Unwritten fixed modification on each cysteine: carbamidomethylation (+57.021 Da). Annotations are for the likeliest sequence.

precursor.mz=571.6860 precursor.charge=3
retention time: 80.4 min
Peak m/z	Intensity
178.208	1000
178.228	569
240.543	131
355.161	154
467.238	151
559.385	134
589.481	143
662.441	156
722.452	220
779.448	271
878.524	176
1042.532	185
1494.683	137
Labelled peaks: 779.45 -> y7, 878.52 -> y8, 722.45 -> b6
Assignment: LK[GG]GIPVLVGLLDHPK - 0.60; else anything else - 0.40

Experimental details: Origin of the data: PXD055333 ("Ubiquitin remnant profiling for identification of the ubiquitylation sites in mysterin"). In terms of species, the sample is from Homo sapiens. Conditions of this sample: strain: HEK293T; material: cells; extract: K-ε-GG ubiquitin remnant peptide enrichment. Digestion of the proteins employed trypsin. Fragment spectra were generated by HCD and measured on Orbitrap Fusion Lumos.